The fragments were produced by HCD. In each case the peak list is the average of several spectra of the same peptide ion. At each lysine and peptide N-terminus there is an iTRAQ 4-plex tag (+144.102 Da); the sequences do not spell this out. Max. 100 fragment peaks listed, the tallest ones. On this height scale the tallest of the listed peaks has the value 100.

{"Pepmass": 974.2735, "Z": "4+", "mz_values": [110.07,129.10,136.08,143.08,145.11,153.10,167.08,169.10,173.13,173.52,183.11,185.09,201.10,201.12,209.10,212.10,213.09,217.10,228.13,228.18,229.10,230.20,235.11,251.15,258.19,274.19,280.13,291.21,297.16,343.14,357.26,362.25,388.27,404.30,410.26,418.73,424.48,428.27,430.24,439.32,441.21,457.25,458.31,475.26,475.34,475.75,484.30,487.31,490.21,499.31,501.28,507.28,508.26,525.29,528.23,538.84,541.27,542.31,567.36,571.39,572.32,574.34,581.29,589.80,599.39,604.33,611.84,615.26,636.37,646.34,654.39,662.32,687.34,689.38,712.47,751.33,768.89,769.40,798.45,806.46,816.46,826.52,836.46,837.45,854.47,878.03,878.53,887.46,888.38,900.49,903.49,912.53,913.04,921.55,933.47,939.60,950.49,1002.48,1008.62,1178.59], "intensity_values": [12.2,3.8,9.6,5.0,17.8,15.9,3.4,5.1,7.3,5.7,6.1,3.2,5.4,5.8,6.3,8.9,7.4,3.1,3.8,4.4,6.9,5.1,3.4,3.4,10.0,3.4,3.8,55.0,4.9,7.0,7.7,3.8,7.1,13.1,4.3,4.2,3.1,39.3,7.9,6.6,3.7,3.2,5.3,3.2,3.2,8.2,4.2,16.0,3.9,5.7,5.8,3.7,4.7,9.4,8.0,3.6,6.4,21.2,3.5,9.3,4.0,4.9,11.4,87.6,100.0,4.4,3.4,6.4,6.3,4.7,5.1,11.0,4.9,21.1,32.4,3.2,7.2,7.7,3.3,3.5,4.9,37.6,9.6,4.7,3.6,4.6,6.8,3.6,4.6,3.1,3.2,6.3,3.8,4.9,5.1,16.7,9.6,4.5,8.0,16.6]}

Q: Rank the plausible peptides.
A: IVEIINLSLEVDKSPDSLDFSIPMNFFNHK
Confidence: very strong
Also possible: none

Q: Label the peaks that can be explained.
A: 599.39 is b4; 589.80 is y8++; 291.21 is y1; 428.27 is y2; 826.52 is b6; 712.47 is b5; 542.31 is y3; 689.38 is y4; 145.11 is tag ion; 939.60 is b7; 1178.59 is y8; 487.31 is VDK internal; 110.07 is imm. H; 581.29 is y8-NH3++; 258.19 is b1; 836.46 is y5; 950.49 is y6; 525.29 is y3-NH3; 571.39 is a4; 475.75 is y6++; 528.23 is PDSLD internal; 1008.62 is b8-H2O; 357.26 is b2; 213.09 is PD internal; 173.13 is LS-CO internal; 343.14 is PMN internal; 229.10 is PM internal; 878.53 is b13++ iso1; 541.27 is y7++; 912.53 is b14-H2O++; 183.11 is LS-H2O internal; 201.12 is LS internal; 201.10 is PM-CO internal; 458.31 is a3; 230.20 is a1; 933.47 is y6-NH3; 921.55 is b14++; 574.34 is VDKS internal; 646.34 is y9++; 878.03 is b13++; 410.26 is y2-H2O; 418.73 is y5++; 572.32 is DKSP internal; 490.21 is PMNF internal; 228.13 is IN internal; 913.04 is b14-H2O++ iso1; 235.11 is FS internal; 167.08 is SP-H2O internal; 274.19 is y1-NH3; 185.09 is SP internal; 751.33 is PMNFFN internal; 457.25 is DKS-H2O internal; 475.26 is DKS internal; 217.10 is FS-H2O internal

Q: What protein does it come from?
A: High molecular weight rhoptry protein 2 (RhopH2, C0H571), residues 602 to 631.

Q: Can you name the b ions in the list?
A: b1, b2, b4, b5, b6, b7, b13 and b14.

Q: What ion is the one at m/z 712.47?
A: The signal at m/z 712.47 is annotated b5: the first 5 residues (IVEII), charge 1+.

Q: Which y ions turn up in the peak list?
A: y1, y2, y3, y4, y5, y6, y7, y8 and y9.